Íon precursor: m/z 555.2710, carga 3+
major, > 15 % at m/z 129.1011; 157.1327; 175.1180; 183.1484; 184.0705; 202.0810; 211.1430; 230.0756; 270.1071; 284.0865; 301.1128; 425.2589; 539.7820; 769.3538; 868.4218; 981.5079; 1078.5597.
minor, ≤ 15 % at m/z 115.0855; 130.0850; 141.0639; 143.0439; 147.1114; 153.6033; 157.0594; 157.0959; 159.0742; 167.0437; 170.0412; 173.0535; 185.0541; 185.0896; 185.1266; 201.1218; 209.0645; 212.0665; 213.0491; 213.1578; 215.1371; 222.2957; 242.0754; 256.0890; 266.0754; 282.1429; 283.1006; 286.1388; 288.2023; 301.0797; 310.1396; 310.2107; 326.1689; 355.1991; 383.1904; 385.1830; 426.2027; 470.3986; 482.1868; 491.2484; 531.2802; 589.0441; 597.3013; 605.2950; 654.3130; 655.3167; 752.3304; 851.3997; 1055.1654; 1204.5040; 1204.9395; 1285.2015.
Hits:
* NDALGDPLVNDDHLR	0.99
Modified residues: none | Calculated monoisotopic mass: 1662.7962 Da | Error: -3.0 ppm | Intensity explained: 75% | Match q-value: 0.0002 | From protein: Phosphoribosylaminoimidazole-succinocarboxamide synthase (purC, A0A0K2G9W0) | Residues: 125-139 | Protein's organism: Nitrospira moscoviensis | Observed mass: 1662.791 Da
Fragment annotation:
230.08: b2
769.35: y6
868.42: y7
539.78: y9^2
301.11: b3
183.15: int PL-28
211.14: int PL
425.26: y3
202.08: a2
1078.56: y9
981.51: y8
175.12: y1
284.09: b3-17
157.13: int AL-28
270.11: int GDP
213.05: b2-17
655.32: y5
310.21: int PLV
752.33: y6-17
383.19: int LGDP
286.14: int LGD
288.20: y2
326.17: int DPL
185.13: int AL
851.40: y7-17
283.10: b3-18
212.07: b2-18
385.18: y6^2
173.05: int GD
597.30: y10^2
213.16: int LV
426.20: y7-17^2

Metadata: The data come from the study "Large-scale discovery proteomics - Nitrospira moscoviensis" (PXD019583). Organism: Nitrospira moscoviensis. Sample conditions: run type: fraction series; strain: M-1; genome: NZ_CP011801.1; material: cells; medium: NOB mineral salts medium with nitrite; setting: membrane bioreactor, steady state; extract: soluble protein fraction, high pH reversed-phase fractionated; fraction: high pH fraction 2. Digestion of the proteins employed trypsin. The spectra were recorded on Q Exactive.